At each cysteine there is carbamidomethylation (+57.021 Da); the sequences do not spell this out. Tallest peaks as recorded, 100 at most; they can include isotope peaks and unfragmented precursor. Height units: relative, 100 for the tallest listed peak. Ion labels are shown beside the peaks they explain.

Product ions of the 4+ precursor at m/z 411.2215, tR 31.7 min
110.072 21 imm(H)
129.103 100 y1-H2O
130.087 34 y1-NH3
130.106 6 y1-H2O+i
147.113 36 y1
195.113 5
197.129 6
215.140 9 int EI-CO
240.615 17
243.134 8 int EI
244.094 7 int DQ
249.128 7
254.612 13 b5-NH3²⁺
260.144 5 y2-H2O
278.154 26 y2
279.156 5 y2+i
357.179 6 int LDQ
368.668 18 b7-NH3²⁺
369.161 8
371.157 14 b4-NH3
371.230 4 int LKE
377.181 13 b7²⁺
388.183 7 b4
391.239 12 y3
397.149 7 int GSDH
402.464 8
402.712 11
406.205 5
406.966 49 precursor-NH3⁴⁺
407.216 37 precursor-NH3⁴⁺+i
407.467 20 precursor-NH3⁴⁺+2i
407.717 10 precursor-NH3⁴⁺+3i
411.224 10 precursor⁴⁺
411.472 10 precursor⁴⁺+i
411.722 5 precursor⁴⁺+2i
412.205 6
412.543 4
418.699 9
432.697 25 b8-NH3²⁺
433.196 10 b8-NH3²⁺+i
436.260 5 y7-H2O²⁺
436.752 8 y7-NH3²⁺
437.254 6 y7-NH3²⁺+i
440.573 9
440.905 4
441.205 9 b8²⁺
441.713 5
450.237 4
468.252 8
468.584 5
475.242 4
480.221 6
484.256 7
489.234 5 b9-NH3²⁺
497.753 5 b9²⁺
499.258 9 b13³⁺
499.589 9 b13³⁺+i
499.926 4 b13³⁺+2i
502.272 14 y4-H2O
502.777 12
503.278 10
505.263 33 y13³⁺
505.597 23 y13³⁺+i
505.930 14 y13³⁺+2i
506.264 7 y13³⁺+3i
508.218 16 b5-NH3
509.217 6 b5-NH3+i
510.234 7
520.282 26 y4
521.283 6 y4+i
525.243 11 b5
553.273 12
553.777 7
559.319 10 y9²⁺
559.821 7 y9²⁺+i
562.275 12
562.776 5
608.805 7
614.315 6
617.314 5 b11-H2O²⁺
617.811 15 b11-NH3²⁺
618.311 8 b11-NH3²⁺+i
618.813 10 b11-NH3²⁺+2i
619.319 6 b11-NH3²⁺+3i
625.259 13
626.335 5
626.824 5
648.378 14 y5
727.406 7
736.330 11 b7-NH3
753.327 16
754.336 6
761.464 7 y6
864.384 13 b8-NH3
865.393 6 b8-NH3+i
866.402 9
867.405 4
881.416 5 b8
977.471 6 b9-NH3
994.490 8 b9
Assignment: KGSDHLDQLKEIMK, 99%
Chemical formula: C70H120N20O23S; Theoretical neutral mass: 1640.8556 Da; Share of listed intensity explained: 76%; Cleavages seen: 10 of 13; Protein's organism: Homo sapiens; Stretches of unproven order: G2-D4, L6-D7

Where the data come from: Material from Homo sapiens was analysed. MS/MS fragmentation: HCD.